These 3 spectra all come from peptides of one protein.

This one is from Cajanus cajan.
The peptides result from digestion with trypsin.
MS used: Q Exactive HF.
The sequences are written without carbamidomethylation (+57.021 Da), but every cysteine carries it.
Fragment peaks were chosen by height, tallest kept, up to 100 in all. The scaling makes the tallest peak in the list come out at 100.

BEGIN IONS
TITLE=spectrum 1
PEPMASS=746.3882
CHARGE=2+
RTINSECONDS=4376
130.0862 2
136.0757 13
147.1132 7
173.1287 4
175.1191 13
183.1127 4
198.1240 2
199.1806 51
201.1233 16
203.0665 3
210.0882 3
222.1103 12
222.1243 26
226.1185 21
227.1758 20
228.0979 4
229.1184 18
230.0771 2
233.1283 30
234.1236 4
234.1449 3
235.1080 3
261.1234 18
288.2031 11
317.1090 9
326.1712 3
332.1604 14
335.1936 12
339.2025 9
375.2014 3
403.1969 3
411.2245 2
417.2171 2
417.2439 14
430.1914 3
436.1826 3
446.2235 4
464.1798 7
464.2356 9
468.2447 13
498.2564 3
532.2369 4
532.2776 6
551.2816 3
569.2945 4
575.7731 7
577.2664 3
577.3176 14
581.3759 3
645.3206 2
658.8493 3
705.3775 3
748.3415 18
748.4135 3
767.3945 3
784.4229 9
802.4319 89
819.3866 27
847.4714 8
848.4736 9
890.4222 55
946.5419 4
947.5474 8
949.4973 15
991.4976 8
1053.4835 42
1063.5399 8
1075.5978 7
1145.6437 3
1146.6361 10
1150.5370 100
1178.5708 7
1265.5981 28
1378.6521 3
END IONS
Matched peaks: {"y1-NH3": 130.0862, "y1": 147.1132, "a2": 199.1806, "b2": 227.1758, "y2": 234.1449, "int SDN": 317.1090, "y3": 335.1936, "int PQL": 339.2025, "b4-H2O": 411.2245, "int LSDN": 430.1914, "y4-H2O": 446.2235, "int SDNF": 464.1798, "y4": 464.2356, "int PQLE": 468.2447, "y9^2": 532.2776, "int PQLET": 569.2945, "y5": 577.3176, "y6": 705.3775, "y7-H2O": 784.4229, "y7": 802.4319, "y8": 949.4973, "y9": 1063.5399, "y10": 1178.5708, "y11": 1265.5981}
Putative IDs:
  LLSDNFPQLETSK (prob. 0.99)
Another precursor seems to contribute: IDIPYAASEDELR [z=2] - y1 175.1191, b2 229.1184, y2 288.2031, y3 417.2439, y7 819.3866, y8 890.4222, y9 1053.4835, y10 1150.5370, y12 1378.6521

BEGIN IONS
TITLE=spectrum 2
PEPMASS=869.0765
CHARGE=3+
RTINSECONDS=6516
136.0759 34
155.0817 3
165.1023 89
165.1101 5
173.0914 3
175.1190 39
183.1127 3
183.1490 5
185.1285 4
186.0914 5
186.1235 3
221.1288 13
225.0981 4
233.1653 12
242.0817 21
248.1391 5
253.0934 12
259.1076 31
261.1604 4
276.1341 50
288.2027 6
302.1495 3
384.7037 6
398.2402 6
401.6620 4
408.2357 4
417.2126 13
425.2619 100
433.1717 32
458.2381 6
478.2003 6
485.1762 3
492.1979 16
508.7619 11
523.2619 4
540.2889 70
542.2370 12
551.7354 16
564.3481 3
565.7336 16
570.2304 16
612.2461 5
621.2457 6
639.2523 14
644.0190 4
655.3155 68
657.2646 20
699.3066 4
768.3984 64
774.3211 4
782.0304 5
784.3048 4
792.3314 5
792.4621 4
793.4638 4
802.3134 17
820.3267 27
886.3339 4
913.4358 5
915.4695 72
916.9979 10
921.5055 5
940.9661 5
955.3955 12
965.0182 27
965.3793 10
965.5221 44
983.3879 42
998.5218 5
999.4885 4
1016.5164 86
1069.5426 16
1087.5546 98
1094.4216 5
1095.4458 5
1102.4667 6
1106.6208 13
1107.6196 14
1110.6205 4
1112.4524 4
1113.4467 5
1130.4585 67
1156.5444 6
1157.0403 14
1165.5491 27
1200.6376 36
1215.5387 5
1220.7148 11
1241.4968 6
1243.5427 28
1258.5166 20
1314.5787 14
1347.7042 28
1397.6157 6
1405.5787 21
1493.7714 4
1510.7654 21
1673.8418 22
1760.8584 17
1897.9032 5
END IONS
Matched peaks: {"imm. Y": 136.0759, "int PG": 155.0817, "int AT": 173.0914, "y1": 175.1190, "int IA": 185.1285, "int HS": 225.0981, "int FI-CO": 233.1653, "a2": 248.1391, "int DH": 253.0934, "b2-NH3": 259.1076, "int FI": 261.1604, "b2": 276.1341, "y2": 288.2027, "y6^2": 384.7037, "y3-NH3": 408.2357, "y3": 425.2619, "int PGYD": 433.1717, "y7^2": 458.2381, "y8^2": 508.7619, "y4-NH3": 523.2619, "y4": 540.2889, "int PGYDH": 570.2304, "b10-NH3^2": 621.2457, "y5": 655.3155, "int PGYDHS": 657.2646, "y6": 768.3984, "y7": 915.4695, "y8-NH3": 999.4885, "y8": 1016.5164, "y9-H2O": 1069.5426, "y9": 1087.5546, "b9": 1095.4458, "y19-H2O^2": 1156.5444, "y19-NH3^2": 1157.0403, "y19^2": 1165.5491, "y10": 1200.6376, "b10-NH3": 1241.4968, "b10": 1258.5166, "y11": 1347.7042, "b11": 1405.5787, "y12": 1510.7654, "y13": 1673.8418, "y14": 1760.8584}
Putative IDs:
  FQPGYDHSYYFIATFIDDHIR (prob. 0.99)

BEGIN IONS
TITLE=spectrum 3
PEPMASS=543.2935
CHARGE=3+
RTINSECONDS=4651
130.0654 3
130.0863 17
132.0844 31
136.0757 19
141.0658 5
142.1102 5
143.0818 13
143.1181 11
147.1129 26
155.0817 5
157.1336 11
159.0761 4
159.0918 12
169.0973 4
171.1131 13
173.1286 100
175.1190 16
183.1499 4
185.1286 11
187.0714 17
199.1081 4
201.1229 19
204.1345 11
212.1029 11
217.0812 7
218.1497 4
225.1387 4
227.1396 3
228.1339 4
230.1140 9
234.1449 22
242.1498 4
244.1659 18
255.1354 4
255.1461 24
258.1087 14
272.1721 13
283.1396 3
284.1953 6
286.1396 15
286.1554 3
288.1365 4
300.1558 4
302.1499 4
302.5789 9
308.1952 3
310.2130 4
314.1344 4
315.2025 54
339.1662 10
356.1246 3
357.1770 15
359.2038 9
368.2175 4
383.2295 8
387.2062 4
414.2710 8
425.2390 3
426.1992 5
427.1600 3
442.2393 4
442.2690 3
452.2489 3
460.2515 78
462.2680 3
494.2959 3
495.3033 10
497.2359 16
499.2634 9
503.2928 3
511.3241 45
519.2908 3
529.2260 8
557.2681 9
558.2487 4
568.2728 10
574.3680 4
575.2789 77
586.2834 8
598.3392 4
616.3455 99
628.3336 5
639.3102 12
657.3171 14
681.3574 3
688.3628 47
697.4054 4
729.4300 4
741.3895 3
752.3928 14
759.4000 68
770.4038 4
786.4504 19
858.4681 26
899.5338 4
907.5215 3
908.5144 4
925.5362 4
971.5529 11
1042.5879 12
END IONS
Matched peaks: {"b2": 143.0818, "y1": 175.1190, "b3-H2O": 212.1029, "int GVA": 228.1339, "b3": 230.1140, "y2-NH3": 255.1461, "int AEG": 258.1087, "y2": 272.1721, "b4-H2O": 283.1396, "int VAL": 284.1953, "int EGV": 286.1396, "int ALD": 300.1558, "int AEGV": 357.1770, "y3": 359.2038, "y4-H2O": 442.2393, "y4": 460.2515, "y5-H2O": 557.2681, "y5-NH3": 558.2487, "b7-H2O": 568.2728, "y5": 575.2789, "b7": 586.2834, "b8-H2O": 639.3102, "b8": 657.3171, "y6": 688.3628, "y7-H2O": 741.3895, "b9-H2O": 752.3928, "y7": 759.4000, "b9": 770.4038, "y8": 858.4681, "y9": 971.5529, "y10": 1042.5879}
Putative IDs:
  AASAEGVALVALDTSPR (prob. 0.99)

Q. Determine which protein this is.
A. S-formylglutathione hydrolase (KK1_044876, A0A151QV31).

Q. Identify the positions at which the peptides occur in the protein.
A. AASAEGVALVALDTSPR (76-92), LLSDNFPQLETSK (136-148), FQPGYDHSYYFIATFIDDHIR (328-348).

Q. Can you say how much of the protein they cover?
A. The peptides cover 51 of the 357 residues, i.e. 14%.